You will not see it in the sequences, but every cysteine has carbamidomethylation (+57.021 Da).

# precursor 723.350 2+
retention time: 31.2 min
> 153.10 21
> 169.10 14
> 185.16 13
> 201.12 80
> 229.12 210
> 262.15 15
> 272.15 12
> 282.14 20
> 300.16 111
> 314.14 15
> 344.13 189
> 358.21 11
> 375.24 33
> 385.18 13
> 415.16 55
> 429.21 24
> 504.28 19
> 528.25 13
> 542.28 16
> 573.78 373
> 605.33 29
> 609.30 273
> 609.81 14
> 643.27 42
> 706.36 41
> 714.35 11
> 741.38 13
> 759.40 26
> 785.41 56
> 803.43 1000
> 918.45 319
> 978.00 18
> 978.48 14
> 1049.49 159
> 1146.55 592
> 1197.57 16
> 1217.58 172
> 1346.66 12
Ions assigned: 229.12 [b2], 262.15 [y2], 282.14 [b3-H2O], 300.16 [b3], 344.13 [int PMD], 358.21 [y3-NH3], 375.24 [y3], 415.16 [int APMD], 504.28 [y4], 528.25 [b5], 573.78 [y10^2+], 605.33 [y5], 609.30 [y11^2+], 643.27 [b6], 706.36 [y6], 714.35 [precursor-H2O^2+], 785.41 [y7-H2O], 803.43 [y7], 918.45 [y8], 1049.49 [y9], 1146.55 [y10], 1217.58 [y11]
Peptide: VEAPMDPTTELSR
Est. probability: 99%
Could also be: none
Mods: none | Theoretical neutral mass: 1444.6868 Da | Cleavages seen: 10 of 12 | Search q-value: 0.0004 | Residues whose order the peaks leave open: V1-E2, S12-R13

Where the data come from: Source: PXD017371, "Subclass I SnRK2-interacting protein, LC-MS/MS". Sample: Arabidopsis thaliana. Conditions of this sample: material: seedlings, GFP immunoprecipitate; extract: anti-GFP co-immunoprecipitation. Peptides were generated by digestion with trypsin. Data acquired on TripleTOF 5600.